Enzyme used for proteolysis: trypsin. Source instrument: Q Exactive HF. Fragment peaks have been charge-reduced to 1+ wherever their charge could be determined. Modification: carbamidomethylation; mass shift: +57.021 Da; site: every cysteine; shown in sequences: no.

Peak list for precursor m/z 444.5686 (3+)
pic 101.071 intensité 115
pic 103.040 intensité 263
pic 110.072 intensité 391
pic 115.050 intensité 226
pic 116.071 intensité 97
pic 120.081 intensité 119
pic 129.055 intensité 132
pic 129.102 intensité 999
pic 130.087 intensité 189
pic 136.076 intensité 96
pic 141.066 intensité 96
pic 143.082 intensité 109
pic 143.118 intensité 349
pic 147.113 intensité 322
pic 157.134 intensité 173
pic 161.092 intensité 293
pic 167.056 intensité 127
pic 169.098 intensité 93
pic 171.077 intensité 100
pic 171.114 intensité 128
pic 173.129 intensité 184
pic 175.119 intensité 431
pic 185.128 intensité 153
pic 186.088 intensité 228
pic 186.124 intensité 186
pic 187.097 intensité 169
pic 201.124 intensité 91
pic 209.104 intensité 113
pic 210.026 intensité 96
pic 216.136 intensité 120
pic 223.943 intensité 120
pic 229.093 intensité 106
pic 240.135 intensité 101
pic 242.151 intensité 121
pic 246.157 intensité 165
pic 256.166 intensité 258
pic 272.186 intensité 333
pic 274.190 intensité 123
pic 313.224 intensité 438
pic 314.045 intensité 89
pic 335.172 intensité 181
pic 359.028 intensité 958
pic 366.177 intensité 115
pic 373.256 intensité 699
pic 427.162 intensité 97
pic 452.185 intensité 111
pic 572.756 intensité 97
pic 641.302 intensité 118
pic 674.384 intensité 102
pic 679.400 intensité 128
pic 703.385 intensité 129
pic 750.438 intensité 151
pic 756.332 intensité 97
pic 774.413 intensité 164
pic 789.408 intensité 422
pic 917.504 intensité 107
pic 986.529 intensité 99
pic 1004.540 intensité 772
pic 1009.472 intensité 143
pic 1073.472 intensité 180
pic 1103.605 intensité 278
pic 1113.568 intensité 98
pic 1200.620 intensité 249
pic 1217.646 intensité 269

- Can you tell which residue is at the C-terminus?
  Lysine, written K.

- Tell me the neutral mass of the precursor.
  It comes to 1330.684 Da, via (m/z − 1.00728) × 3.

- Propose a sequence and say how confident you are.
  - (carb)-ANVSKDELREK	probable

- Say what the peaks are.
  115.050 (b1) | 129.102 (y1-H2O) | 130.087 (y1-NH3) | 147.113 (y1) | 229.093 (b2) | 674.384 (y5) | 789.408 (y6) | 917.504 (y7) | 986.529 (y8-H2O) | 1004.540 (y8) | 1103.605 (y9) | 1200.620 (y10-NH3) | 1217.646 (y10)

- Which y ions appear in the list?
  y1, y5, y6, y7, y8, y9 and y10.

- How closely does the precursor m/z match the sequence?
  The m/z calculates to 444.5686, so the error is -0.1 ppm.

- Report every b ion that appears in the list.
  b1 and b2.